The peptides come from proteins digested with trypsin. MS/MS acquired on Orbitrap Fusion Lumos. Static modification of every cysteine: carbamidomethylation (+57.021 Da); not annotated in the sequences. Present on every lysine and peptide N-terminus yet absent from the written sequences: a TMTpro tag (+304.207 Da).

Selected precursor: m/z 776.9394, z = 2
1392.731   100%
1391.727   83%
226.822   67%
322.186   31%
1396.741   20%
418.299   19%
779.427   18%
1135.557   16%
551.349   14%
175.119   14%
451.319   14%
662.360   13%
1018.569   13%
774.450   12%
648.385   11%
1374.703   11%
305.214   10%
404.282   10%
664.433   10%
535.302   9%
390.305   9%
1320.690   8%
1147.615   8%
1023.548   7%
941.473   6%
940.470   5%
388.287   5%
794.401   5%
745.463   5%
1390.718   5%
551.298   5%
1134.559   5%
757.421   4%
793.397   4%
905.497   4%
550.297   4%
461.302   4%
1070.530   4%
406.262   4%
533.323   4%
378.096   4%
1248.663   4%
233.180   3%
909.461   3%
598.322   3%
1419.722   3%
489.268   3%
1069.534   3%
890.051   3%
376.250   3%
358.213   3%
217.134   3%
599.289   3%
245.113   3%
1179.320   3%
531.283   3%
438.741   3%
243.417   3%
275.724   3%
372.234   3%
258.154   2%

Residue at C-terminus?
Arginine, written R.

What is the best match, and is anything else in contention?
TEIMPFLLER (0.99)

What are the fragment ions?
ion	m/z
y1	175.119
y6	774.450
y7	905.497
y8	1018.569
y9	1147.615
b1	406.262
b2	535.302
b3	648.385
b4	779.427
b6	1023.548
y6-NH3	757.421
whole tag	305.214

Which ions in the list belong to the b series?
b1, b2, b3, b4 and b6.

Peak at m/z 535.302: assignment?
What appears at m/z 535.302 is b2, namely the first 2 residues (TE), charge 1+.

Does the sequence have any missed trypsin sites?
Zero missed sites.